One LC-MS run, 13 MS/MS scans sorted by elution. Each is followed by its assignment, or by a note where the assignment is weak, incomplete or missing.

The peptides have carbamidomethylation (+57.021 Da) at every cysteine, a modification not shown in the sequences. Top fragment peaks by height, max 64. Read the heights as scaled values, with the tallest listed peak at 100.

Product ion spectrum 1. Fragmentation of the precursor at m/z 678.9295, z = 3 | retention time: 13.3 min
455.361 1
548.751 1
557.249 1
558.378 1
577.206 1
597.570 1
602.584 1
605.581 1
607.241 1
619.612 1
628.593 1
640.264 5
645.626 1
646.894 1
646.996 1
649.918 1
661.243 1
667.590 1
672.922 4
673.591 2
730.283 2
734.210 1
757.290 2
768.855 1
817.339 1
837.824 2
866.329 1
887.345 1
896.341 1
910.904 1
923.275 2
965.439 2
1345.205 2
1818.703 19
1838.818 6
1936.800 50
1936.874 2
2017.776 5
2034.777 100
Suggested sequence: SESGTDLREHS[Phospho]PS[Phospho]ESEK
Conf.: toss-up
Competing matches: SESGTDLREHS[Phospho]PSES[Phospho]EK (toss-up); SESGTDLREHSPS[Phospho]ES[Phospho]EK (long shot)
Positional isomers that this scan does not fully resolve.
Protein: Transcriptional repressor NF-X1 (NFX1, Q12986) | Precursor neutral mass: 2033.767 Da
Peak annotations under the best match: b6 at 577.21 | y16 3+ at 649.92 | p-H2O 3+ at 672.92 | y14-H3PO4 2+ at 817.34 | y13 2+ at 837.82 | y14 2+ at 866.33 | y7 at 923.28 | y15 at 1818.70

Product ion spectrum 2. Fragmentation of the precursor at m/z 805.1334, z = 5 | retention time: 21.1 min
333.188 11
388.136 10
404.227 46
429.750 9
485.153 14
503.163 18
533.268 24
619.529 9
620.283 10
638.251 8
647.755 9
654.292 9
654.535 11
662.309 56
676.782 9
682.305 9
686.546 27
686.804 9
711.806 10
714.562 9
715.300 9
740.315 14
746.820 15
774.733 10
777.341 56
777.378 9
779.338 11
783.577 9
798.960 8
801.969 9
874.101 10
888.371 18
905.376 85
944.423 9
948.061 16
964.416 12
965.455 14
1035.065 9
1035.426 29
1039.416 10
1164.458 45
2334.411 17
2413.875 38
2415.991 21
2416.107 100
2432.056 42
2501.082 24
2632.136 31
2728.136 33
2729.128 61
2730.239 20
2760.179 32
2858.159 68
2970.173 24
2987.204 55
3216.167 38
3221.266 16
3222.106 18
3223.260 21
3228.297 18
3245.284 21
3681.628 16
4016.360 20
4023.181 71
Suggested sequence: QGEDLAHVQHPT[Phospho]GAGPHAQEEDSQEEEEEDEEAASR
Conf.: toss-up
Competing matches: QGEDLAHVQHPTGAGPHAQEEDS[Phospho]QEEEEEDEEAASR (toss-up)
Positional isomers that this scan does not fully resolve.
Protein: Transmembrane protein 51 (TMEM51, Q9NW97) | Precursor neutral mass: 4020.631 Da
Peak annotations under the best match: y3 at 333.19 | internal EEE at 388.14 | y4 at 404.23 | internal EEED at 503.16 | y5 at 533.27 | y11-H2O 2+ at 638.25 | y6 at 662.31 | y7 at 777.34 | y8-H2O at 888.37 | y9 at 1035.43 | b28 3+ at 1039.42 | y10 at 1164.46 | b25 at 2729.13 | b26-H3PO4 at 2760.18 | b26 at 2858.16 | b27-NH3 at 2970.17 | b27 at 2987.20 | b29-NH3 at 3228.30 | b29 at 3245.28

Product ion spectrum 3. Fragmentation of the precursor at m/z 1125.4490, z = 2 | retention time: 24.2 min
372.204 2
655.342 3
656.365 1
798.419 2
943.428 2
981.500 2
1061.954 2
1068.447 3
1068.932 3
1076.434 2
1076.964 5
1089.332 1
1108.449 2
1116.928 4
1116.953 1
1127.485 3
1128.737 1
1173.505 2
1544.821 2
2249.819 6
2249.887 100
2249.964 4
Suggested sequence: RNTS[Phospho]SDNSDVEVMPAQS[Phospho]PR
Conf.: long shot
Competing matches: RNTSSDNS[Phospho]DVEVMPAQS[Phospho]PR (long shot); RNTSS[Phospho]DNSDVEVMPAQS[Phospho]PR (long shot); RNTS[Phospho]SDNS[Phospho]DVEVMPAQSPR (long shot)
Positional isomers that this scan does not fully resolve.
Precursor neutral mass: 2248.883 Da
Peak annotations under the best match: b3 at 372.20 | p-NH3 2+ at 1116.93 | p at 2249.89

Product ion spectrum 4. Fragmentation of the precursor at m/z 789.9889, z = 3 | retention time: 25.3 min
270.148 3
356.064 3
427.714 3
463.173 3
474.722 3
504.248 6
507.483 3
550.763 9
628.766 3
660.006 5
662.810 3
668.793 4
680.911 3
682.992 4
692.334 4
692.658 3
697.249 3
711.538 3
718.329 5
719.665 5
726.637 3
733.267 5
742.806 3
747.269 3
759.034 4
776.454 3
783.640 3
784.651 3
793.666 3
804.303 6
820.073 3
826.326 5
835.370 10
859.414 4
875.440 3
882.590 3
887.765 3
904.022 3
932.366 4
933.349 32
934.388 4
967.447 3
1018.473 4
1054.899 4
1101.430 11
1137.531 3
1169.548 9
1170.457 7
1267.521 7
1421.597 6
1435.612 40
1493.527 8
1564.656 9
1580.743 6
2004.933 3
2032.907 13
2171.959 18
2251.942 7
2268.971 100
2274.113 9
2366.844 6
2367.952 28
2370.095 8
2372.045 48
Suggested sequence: S[Phospho]GGSGHAVAEPAS[Phospho]PEQELDQNK
Conf.: toss-up
Competing matches: SGGS[Phospho]GHAVAEPAS[Phospho]PEQELDQNK (long shot)
Positional isomers that this scan does not fully resolve.
Protein: Proliferation marker protein Ki-67 (MKI67, P46013) | Precursor neutral mass: 2366.945 Da
Peak annotations under the best match: y9 2+ at 550.76 | b8 at 733.27 | b9 at 804.30 | b10-H3PO4 at 835.37 | b10 at 933.35 | b12 at 1101.43 | y10-H3PO4 at 1169.55 | b13-H3PO4 at 1170.46 | y10 at 1267.52 | y12 at 1435.61 | y13 at 1564.66 | p at 2367.95

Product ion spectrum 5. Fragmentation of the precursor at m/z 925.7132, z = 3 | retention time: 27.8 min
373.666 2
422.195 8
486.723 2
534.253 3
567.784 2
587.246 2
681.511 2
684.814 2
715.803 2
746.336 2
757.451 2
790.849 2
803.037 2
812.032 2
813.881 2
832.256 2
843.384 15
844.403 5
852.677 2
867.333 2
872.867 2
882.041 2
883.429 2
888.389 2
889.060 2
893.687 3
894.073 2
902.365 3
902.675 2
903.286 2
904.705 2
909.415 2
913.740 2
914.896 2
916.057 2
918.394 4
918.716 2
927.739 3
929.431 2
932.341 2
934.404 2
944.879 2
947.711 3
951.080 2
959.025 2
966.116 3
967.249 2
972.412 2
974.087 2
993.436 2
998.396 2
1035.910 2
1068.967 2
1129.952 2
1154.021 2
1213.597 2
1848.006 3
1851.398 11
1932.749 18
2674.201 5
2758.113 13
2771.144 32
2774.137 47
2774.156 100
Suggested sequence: RYGLLQSSDNS[Phospho]EDEEEPPDNADSK
Conf.: toss-up
Competing matches: RY[Phospho]GLLQSSDNSEDEEEPPDNADSK (long shot); RYGLLQSS[Phospho]DNSEDEEEPPDNADSK (long shot)
Positional isomers that this scan does not fully resolve.
Protein: SCL-interrupting locus protein (STIL, Q15468) | Precursor neutral mass: 2774.118 Da
Peak annotations under the best match: y7 2+ at 373.67 | y8 2+ at 422.20 | y9 2+ at 486.72 | y5 at 534.25 | b10 2+ at 567.78 | b12 2+ at 715.80 | y7 at 746.34 | y8 at 843.38 | b15 2+ at 902.37 | y9 at 972.41 | b16 at 1932.75

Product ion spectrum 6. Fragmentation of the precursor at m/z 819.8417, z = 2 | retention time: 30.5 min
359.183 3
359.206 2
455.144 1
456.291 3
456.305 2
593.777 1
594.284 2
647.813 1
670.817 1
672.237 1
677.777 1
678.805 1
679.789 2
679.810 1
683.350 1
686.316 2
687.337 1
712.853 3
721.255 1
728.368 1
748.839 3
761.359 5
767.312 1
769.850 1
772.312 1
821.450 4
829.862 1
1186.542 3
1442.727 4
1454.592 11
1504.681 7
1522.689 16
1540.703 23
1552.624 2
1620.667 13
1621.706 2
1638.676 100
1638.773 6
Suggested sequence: SPTS[Phospho]PTS[Phospho]PHMPALR
Conf.: toss-up
Competing matches: SPT[Phospho]SPTS[Phospho]PHMPALR (long shot); S[Phospho]PTSPTS[Phospho]PHMPALR (long shot); SPTS[Phospho]PT[Phospho]SPHMPALR (long shot)
Positional isomers that this scan does not fully resolve.
Protein: Transcription factor SOX-5 (SOX5, P35711) | Precursor neutral mass: 1637.669 Da
Peak annotations under the best match: y4 at 456.29 | y10 2+ at 593.78 | y12-H3PO4 2+ at 678.81 | y13-H2O 2+ at 767.31 | y7 at 821.45 | y10 at 1186.54 | y12 at 1454.59 | p at 1638.68

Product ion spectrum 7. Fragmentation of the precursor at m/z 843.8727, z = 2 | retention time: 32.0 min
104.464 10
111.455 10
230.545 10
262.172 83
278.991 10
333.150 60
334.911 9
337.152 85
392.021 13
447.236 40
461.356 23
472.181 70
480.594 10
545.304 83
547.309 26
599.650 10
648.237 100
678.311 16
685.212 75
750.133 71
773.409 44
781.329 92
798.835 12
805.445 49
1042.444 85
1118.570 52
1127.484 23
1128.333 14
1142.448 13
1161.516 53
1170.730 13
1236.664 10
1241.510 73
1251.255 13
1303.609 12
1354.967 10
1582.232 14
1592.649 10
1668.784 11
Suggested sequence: SGGNSS[Phospho]SSLGDIVPSSR
Conf.: long shot
Competing matches: SGGNS[Phospho]SSSLGDIVPSSR (long shot); SGGNSSSS[Phospho]LGDIVPSSR (long shot); SGGNSSS[Phospho]SLGDIVPSSR (long shot)
Positional isomers that this scan does not fully resolve.
Protein: Voltage-dependent L-type calcium channel subunit beta-2 (CACNB2, Q08289) | Precursor neutral mass: 1685.731 Da
Peak annotations under the best match: b6-H3PO4 at 472.18 | y5 at 545.30 | y7 at 773.41 | b12 at 1142.45 | b13 at 1241.51

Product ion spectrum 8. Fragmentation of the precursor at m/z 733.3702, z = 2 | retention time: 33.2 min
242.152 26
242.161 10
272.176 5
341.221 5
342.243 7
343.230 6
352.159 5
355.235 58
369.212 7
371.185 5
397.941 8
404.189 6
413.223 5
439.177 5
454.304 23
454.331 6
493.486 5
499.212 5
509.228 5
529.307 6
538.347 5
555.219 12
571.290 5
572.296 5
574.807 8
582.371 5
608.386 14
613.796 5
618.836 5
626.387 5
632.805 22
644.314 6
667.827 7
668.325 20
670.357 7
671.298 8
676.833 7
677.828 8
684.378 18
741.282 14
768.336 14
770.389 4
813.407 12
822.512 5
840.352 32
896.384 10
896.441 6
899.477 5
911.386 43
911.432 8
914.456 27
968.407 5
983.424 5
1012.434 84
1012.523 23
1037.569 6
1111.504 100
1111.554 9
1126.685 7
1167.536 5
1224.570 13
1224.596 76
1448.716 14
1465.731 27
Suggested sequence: IQIVTAVDASGS[Phospho]PK
Conf.: likely
Competing matches: IQIVTAVDAS[Phospho]GSPK (long shot)
Positional isomers that this scan does not fully resolve.
Protein: Nuclear receptor subfamily 2 group C member 2 (NR2C2, P49116) | Precursor neutral mass: 1464.726 Da
Peak annotations under the best match: b2 at 242.15 | internal QIV at 341.22 | b3 at 355.24 | b4 at 454.30 | y5 at 555.22 | b6 at 626.39 | y13-H2O 2+ at 667.83 | y13 2+ at 676.83 | p-H3PO4 2+ at 684.38 | y7 at 741.28 | y9-H3PO4 at 813.41 | y8 at 840.35 | y9 at 911.39 | y10-H3PO4 at 914.46 | y10 at 1012.43 | b11-H2O at 1037.57 | y11 at 1111.50 | y12 at 1224.60 | p at 1465.73

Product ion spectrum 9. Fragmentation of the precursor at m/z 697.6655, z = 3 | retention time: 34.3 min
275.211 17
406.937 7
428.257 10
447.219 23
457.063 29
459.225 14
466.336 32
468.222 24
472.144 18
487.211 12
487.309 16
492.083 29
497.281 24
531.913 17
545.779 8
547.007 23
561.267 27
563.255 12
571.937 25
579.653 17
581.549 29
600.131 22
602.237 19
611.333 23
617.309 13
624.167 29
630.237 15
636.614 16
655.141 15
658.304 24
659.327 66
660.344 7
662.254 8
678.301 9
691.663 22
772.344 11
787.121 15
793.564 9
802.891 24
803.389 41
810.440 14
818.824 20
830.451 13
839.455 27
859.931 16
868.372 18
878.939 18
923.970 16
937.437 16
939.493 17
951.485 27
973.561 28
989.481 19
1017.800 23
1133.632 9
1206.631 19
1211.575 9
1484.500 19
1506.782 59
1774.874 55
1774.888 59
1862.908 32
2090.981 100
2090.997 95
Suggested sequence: GGDSGLDGLGGPGVQLGS[Phospho]PDKK
Conf.: very likely
Competing matches: none
Protein: Pygopus homolog 1 (PYGO1, Q9Y3Y4) | Precursor neutral mass: 2089.975 Da
Peak annotations: y2 at 275.21 | y8-NH3 2+ at 468.22 | b6 at 487.21 | y10-H2O 2+ at 545.78 | b7 at 602.24 | y13-H3PO4 2+ at 611.33 | p-H2O 3+ at 691.66 | b9 at 772.34 | y16 2+ at 802.89 | y16 2+ iso1 at 803.39 | y17-H3PO4 2+ at 810.44 | b11-H2O at 868.37 | y18-H2O 2+ at 878.94 | y16-H3PO4 at 1506.78 | y18 at 1774.87 | p at 2090.98

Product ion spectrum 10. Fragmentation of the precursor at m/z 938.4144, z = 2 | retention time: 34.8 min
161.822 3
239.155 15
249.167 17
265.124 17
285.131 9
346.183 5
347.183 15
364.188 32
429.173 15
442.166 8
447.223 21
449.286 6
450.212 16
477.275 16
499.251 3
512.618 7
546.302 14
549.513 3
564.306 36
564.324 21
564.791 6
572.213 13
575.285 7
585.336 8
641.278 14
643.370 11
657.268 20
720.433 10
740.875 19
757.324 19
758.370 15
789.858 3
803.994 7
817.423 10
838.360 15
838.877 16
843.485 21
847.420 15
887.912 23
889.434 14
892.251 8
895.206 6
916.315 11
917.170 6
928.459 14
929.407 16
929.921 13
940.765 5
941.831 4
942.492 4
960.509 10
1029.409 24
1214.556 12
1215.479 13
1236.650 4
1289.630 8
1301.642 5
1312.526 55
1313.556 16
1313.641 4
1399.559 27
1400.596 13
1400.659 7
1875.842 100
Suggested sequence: VTYLSPDAIEDTES[Phospho]QK
Conf.: very likely
Competing matches: none
Protein: Secretion-regulating guanine nucleotide exchange factor (SERGEF, Q9UGK8) | Precursor neutral mass: 1874.814 Da
Peak annotations: b3 at 364.19 | y3 at 442.17 | b4 at 477.28 | b5-H2O at 546.30 | b5 at 564.31 | internal PDAIED at 641.28 | b7-H2O at 758.37 | y14 2+ at 838.36 | b8 at 847.42 | p-H3PO4 2+ at 889.43 | y7 at 916.32 | p-H2O 2+ at 929.41 | p-NH3 2+ at 929.92 | b9-H2O at 942.49 | b9 at 960.51 | y8 at 1029.41 | y11-H3PO4 at 1214.56 | y10 at 1215.48 | y11 at 1312.53 | y12 at 1399.56

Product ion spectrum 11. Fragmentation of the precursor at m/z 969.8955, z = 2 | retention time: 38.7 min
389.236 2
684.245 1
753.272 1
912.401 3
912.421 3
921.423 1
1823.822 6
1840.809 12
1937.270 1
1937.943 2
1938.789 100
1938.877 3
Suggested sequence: RSS[Phospho]WSS[Phospho]DEGIGEVLEK
Conf.: long shot
Competing matches: RS[Phospho]SWSS[Phospho]DEGIGEVLEK (long shot); RSSWS[Phospho]S[Phospho]DEGIGEVLEK (long shot)
Positional isomers that this scan does not fully resolve.
Precursor neutral mass: 1937.776 Da
Peak annotations under the best match: y3 at 389.24 | b5 at 684.25 | b6-H3PO4 at 753.27 | p at 1938.79

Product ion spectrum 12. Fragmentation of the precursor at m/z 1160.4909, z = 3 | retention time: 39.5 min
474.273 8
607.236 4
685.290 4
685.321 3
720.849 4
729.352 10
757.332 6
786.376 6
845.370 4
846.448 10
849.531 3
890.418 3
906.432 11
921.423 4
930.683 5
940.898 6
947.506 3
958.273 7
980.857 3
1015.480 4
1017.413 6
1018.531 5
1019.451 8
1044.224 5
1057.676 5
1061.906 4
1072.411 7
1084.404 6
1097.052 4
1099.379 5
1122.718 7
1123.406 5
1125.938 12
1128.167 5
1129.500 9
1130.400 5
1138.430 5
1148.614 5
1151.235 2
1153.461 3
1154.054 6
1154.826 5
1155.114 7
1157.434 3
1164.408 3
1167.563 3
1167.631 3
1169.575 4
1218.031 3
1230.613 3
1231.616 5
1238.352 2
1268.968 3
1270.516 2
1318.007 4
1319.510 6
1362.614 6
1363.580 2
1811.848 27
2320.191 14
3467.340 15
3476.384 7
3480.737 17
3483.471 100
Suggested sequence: DHGFEVASTS[Phospho]PEDESPGSNPEPDATPFQEGLR
Conf.: long shot
Competing matches: DHGFEVASTSPEDES[Phospho]PGSNPEPDATPFQEGLR (long shot); DHGFEVAS[Phospho]TSPEDESPGSNPEPDATPFQEGLR (long shot); DHGFEVAST[Phospho]SPEDESPGSNPEPDATPFQEGLR (long shot)
Positional isomers that this scan does not fully resolve.
Precursor neutral mass: 3478.451 Da
Peak annotations under the best match: y4 at 474.27 | b6 at 685.29 | y7 at 846.45 | y17 2+ at 906.43 | y8 at 947.51 | y9 at 1018.53 | p-NH3 3+ at 1154.83 | y11 at 1230.61 | y11 iso1 at 1231.62 | b12-H2O at 1319.51 | y17 at 1811.85

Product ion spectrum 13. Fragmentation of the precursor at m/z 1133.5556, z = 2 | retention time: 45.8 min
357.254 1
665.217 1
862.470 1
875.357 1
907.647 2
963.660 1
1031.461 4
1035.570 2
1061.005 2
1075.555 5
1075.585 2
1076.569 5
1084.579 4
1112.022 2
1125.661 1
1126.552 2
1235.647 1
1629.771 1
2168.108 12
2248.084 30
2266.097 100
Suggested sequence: EEAPAS[Phospho]PLRPLYPQIS[Phospho]PLK
Conf.: very likely
Competing matches: none
Protein: Forkhead box protein K1 (FOXK1, P85037) | Precursor neutral mass: 2265.097 Da
Peak annotations: y3 at 357.25 | b6 at 665.22 | b8 at 875.36 | b9 at 1031.46 | y10 at 1235.65 | b14 at 1629.77 | p at 2266.10

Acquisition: The specimen is from Homo sapiens. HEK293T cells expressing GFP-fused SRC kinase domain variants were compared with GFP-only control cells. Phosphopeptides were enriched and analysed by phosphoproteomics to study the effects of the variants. Conditions of this sample: strain: HEK293T; material: cell lysate; extract: TiO2 phosphopeptide enrichment; genotype: GFP only (control). The protease used was trypsin.